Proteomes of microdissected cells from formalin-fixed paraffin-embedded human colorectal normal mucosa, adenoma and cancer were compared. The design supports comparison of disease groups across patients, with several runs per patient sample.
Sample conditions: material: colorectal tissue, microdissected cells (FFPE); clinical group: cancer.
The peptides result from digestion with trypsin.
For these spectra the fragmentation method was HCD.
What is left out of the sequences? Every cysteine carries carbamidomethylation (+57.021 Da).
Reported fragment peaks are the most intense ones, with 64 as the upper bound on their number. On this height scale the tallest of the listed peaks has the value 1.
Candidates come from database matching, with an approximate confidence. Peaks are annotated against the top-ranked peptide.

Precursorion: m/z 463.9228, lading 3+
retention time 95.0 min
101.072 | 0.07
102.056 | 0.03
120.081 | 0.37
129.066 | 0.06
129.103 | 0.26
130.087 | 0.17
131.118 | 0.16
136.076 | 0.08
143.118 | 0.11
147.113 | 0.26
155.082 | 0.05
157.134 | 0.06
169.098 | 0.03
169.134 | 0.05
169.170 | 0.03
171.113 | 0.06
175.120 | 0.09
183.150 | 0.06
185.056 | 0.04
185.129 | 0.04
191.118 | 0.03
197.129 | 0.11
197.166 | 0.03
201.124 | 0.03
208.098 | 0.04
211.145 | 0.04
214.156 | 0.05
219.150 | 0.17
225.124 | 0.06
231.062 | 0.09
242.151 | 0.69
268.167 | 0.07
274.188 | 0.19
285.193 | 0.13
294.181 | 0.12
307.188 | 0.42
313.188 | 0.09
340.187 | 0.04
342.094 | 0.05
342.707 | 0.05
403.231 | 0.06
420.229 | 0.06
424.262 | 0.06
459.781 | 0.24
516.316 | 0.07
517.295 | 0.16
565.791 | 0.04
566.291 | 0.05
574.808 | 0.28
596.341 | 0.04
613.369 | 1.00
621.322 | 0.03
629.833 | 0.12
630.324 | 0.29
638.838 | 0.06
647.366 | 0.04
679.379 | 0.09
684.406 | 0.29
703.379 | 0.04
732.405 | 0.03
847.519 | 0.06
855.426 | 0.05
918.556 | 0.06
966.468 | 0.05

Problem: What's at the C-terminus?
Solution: K, that is, lysine.

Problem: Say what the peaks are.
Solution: {"y1 +K": 147.113, "y2 +F": 294.181, "y4^2 +IQ": 268.167, "y7 +GVR": 847.519, "y7^2": 424.262, "y8 +A": 918.556, "y8^2": 459.781, "y9^2 +D": 517.295, "y10^2 +N(+0.98)": 574.808, "y11^2 +Q": 638.838, "b2 +IQ": 242.151, "y1-H2O": 129.103, "y1-NH3": 130.087, "y10-NH3^2": 566.291, "y11-H2O^2": 629.833, "y11-NH3^2": 630.324, "b2-NH3": 225.124, "a2": 214.156, "int. AG": 129.066, "int. N(+0.98)D": 231.062, "imm. Q": 101.072, "imm. F": 120.081}

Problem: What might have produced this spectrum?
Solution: IQN(+0.98)DAGVRIQFK
P(correct): 0.99
Close rivals: nothing close

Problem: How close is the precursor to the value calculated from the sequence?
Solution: The calculated m/z is 463.9210, so the error is +3.8 ppm.

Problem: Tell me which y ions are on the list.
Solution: y1, y2, y4, y7, y8, y9, y10 and y11.

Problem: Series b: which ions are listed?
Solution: b2.

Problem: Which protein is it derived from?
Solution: Far upstream element-binding protein 1 (FUBP1, Q96AE4), residues 301 to 312; the same sequence is also encoded elsewhere (other genes: 2).